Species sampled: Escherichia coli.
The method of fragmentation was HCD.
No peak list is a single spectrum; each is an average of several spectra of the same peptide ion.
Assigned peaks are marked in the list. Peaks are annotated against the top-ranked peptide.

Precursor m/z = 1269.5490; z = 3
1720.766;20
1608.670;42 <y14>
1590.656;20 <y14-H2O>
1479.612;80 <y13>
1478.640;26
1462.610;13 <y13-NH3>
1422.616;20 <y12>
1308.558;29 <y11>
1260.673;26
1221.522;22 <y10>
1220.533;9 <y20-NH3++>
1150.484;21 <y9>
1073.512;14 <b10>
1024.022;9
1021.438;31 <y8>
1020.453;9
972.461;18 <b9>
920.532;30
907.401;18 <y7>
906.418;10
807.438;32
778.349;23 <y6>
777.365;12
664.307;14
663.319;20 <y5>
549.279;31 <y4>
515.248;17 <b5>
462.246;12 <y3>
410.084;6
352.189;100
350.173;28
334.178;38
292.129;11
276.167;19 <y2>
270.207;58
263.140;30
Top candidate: GETQVTDQLTGYGQWEYQ(deam)IQ(deam)GNSAENEN(deam)NSWTR - speculative; or GETQVTDQLTGYGQ(deam)WEYQIQGN(deam)SAENEN(deam)NSWTR - speculative; or GETQVTDQLTGYGQ(deam)WEYQIQ(deam)GNSAENEN(deam)NSWTR - speculative; or GETQVTDQLTGYGQWEYQ(deam)IQ(deam)GNSAENENN(deam)SWTR - speculative
Same sequence; the site is what is uncertain.